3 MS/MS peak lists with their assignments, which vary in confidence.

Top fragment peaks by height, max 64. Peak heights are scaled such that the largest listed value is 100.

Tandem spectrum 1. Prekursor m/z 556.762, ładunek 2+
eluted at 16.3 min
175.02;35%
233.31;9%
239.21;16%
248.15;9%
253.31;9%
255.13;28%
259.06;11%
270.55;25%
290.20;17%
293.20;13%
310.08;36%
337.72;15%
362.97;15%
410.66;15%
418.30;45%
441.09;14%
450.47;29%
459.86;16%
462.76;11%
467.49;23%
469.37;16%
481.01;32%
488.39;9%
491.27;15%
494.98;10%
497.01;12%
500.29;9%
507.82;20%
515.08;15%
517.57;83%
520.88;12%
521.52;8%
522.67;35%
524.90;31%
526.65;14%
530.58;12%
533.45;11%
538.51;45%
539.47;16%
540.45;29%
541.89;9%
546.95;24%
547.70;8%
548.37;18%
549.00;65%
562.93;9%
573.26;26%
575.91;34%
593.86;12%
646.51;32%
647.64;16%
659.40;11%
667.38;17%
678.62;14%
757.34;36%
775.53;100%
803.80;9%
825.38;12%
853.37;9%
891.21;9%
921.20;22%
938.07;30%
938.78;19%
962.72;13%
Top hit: C[+71.0371]YEEVKDR [probable, 90%]
Fragment ions: 175.02: y1+, 290.20: y2+, 310.08: a2+, 418.30: y3+, 467.49: b3+, 517.57: y4+, 646.51: y5+, 647.64: y5+ iso1, 775.53: y6+, 938.78: y7+ or b7+

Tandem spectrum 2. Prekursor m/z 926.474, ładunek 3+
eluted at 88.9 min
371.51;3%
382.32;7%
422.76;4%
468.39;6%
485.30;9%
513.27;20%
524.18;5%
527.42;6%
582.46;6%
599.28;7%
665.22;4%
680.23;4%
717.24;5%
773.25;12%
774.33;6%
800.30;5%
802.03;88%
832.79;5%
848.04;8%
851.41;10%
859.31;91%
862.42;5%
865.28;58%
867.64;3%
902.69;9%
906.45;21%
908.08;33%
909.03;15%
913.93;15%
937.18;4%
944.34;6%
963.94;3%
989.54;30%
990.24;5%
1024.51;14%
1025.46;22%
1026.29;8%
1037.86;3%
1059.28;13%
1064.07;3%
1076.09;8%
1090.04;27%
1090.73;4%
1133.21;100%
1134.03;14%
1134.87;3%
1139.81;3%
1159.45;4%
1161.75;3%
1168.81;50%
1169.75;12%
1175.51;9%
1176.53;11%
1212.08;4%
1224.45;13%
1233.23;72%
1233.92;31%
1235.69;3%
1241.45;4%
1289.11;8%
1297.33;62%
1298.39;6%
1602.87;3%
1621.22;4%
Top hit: ALQEASEAYLVGLFEDTNLC[+71.0371]AIHAK [probable, 90%]
Fragment ions: 468.39: y4+, 485.30: a5+, 513.27: b5+, 773.25: y13++, 800.30: b8+, 802.03: y14++, 851.41: y15++, 865.28: y23+++, 908.08: y16++, 989.54: y17++, 1025.46: y18++, 1090.04: y19++, 1133.21: y20++, 1168.81: y21++, 1175.51: b11+, 1212.08: b22++, 1224.45: y22-H2O++ or y22-NH3++, 1233.23: y22++, 1297.33: y23++, 1602.87: y14+

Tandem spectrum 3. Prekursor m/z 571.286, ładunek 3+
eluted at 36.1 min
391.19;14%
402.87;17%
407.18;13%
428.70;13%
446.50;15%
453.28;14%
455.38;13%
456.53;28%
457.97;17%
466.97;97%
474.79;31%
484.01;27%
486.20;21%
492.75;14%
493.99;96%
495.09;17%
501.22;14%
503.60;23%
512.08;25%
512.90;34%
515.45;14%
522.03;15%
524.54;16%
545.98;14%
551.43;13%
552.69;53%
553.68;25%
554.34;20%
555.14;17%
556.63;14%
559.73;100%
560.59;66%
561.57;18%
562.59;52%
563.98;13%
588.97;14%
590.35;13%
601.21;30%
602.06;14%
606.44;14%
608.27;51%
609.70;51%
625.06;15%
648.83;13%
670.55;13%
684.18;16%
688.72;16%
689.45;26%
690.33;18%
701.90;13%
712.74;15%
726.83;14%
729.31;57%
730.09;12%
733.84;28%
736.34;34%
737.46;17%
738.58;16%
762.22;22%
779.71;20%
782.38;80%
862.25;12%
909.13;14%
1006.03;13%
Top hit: VHPEIINEN[Deamidated]GNPSYK [possible, 55%]; else VHPEIIN[Deamidated]ENGNPSYK [unlikely, 35%]
Fragment ions (first sequence): 455.38: y8++, 466.97: b8++, 493.99: y4+, 495.09: y4+ iso1, 524.54: b9++, 552.69: b10++, 608.27: y5+, 609.70: b11++, 689.45: b6+, 701.90: b13++

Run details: Organism(s): Homo sapiens. The enzyme used for digestion was trypsin. Instrument and fragmentation method: LTQ Orbitrap, CID. Fragment tolerance: 0.5 m/z.